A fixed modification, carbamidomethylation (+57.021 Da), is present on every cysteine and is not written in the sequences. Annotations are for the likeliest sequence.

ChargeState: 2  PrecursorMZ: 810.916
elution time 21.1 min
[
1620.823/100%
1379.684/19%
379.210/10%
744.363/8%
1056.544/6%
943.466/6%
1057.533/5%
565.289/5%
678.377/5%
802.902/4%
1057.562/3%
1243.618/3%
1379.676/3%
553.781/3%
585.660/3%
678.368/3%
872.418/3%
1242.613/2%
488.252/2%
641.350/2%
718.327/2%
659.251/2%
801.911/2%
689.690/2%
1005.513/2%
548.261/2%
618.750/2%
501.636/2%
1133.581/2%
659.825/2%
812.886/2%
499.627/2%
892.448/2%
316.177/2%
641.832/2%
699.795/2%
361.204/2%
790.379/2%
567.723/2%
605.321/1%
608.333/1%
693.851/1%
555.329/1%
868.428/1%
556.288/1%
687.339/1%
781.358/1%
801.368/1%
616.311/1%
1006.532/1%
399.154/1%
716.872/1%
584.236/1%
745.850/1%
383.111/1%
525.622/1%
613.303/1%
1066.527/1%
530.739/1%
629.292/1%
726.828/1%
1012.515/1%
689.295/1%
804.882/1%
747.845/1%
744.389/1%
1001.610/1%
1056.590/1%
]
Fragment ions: 361.204: b3-H2O, 379.210: b3, 488.252: y4, 548.261: b4-NH3, 565.289: b4, 613.303: y11-NH3^2, 616.311: y5, 678.377: b5, 687.339: y6, 744.363: y7, 745.850: y13-NH3^2, 801.911: parent-H2O^2, 872.418: y8, 943.466: y9, 1005.513: b9, 1056.544: y10, 1133.581: b10, 1242.613: y11, 1243.618: y11 isotope, 1379.684: y12, 1620.823: parent
Possible sequences:
#1 IQHWIAQGAQPTDR (99%)
Molecular formula: C71H109N23O21
Intensity explained: 69%
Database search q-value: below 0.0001
Protein's organism: Brucella abortus

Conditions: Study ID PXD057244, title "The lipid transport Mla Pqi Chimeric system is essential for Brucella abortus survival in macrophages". Source species: Brucella abortus. Experimental condition: material: cell lysate; extract: Strep-tag affinity pull-down of MpcA (MagStrep XT beads). Digest: trypsin. Mass spectrometer used: timsTOF Pro.